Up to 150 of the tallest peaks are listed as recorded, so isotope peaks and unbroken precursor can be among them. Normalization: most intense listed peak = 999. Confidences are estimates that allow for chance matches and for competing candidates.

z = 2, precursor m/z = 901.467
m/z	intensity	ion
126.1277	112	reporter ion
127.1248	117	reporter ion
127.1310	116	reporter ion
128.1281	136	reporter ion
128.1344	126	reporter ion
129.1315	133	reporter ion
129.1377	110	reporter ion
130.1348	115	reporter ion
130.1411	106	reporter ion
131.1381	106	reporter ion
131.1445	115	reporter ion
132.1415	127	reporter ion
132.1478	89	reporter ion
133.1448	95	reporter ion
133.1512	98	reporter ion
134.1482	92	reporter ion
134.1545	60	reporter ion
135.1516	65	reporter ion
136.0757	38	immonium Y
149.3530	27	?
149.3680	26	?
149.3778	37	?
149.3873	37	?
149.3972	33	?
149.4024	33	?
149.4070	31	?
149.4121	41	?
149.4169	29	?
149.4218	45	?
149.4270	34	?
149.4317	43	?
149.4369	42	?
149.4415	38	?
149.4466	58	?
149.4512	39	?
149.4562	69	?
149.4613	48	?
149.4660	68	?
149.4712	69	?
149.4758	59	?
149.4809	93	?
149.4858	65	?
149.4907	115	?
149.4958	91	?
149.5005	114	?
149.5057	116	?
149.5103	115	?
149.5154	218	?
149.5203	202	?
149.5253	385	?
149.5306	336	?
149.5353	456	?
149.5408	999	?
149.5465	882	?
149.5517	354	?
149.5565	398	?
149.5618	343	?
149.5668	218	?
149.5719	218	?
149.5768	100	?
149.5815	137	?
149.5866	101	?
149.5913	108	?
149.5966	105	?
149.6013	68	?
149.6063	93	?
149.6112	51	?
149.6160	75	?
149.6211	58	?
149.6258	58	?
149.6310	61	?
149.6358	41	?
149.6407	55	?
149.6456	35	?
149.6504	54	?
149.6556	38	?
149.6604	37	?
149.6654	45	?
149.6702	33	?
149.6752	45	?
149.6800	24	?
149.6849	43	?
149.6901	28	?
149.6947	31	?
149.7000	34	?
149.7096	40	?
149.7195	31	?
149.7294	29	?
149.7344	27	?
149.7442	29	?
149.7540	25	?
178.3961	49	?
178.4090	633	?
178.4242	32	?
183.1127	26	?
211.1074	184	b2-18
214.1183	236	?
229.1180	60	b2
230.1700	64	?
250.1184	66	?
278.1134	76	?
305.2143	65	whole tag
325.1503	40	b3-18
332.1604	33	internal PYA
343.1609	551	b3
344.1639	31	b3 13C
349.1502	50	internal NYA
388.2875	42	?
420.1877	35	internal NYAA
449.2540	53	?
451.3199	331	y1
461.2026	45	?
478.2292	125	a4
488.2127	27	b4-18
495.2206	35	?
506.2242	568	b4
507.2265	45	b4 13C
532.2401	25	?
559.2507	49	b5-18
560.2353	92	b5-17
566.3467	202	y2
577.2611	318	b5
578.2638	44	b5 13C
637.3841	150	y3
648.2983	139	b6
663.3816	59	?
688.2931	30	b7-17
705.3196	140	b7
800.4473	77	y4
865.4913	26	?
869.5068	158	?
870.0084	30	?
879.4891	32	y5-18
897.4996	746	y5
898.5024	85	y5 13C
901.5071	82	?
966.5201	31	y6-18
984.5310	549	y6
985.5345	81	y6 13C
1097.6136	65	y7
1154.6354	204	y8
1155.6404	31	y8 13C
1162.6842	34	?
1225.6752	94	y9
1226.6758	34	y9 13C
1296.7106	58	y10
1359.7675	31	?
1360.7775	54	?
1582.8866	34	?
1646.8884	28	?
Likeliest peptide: [Acetyl]-SVNYAAGLSPYADK[TMTpro]
Reliability: 0.99
Alternative assignments: nothing close
Calculated monoisotopic mass: 1800.9219 Da
Share of listed intensity explained: 42%
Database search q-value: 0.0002
Source protein: NAD-dependent protein deacylase sirtuin-6 (SIRT6, Q8N6T7)
Order taken from the database: S1-V2

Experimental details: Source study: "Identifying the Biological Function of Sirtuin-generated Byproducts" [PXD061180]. The biological material was derived from Homo sapiens. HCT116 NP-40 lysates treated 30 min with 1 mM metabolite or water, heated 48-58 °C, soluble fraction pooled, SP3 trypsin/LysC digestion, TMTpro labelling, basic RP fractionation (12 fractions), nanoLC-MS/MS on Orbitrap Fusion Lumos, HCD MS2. The sample: strain: HCT116; material: cell lysate; extract: soluble fraction after 48-58 °C heat gradient; multiplexed treatments: water control, O-acetyl-ADP-ribose, ADP-ribose, nicotinamide, NAD, AMP (1 mM each). Enzyme used for proteolysis: trypsin. The measurements used Orbitrap Fusion Lumos as the mass spectrometer and HCD for fragmentation.